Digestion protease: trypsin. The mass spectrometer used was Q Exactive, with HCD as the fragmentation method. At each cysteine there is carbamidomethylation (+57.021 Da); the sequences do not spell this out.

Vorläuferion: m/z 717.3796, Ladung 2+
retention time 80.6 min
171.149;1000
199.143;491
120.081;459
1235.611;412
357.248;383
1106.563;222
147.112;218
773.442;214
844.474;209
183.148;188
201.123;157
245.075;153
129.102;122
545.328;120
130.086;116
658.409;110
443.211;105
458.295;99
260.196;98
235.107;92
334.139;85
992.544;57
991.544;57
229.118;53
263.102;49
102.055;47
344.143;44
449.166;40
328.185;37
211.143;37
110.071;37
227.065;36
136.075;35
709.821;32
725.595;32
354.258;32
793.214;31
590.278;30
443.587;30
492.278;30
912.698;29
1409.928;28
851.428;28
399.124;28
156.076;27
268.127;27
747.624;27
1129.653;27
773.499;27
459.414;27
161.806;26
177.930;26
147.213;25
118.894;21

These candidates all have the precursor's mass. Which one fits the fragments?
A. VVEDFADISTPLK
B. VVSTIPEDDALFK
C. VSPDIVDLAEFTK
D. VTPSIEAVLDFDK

Final answer: A, VVEDFADISTPLK.

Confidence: 0.99
Peak labels: 171.149 a2; 199.143 b2; 120.081 imm(F); 1235.611 y11; 357.248 y3; 1106.563 y10; 147.112 y1; 773.442 y7; 844.474 y8; 183.148 int(PL-CO); 201.123 int(IS); 245.075 int(ED); 129.102 y1-H2O; 545.328 y5; 130.086 y1-NH3; 658.409 y6; 443.211 b4; 458.295 y4; 260.196 y2; 235.107 int(DF-CO); 334.139 int(DFA); 992.544 y9 M+1; 991.544 y9; 229.118 int(VE); 263.102 int(DF); 102.055 imm(E); 344.143 int(VED); 449.166 int(DFAD); 328.185 b3; 211.143 int(PL); 227.065 int(ED-H2O); 590.278 b5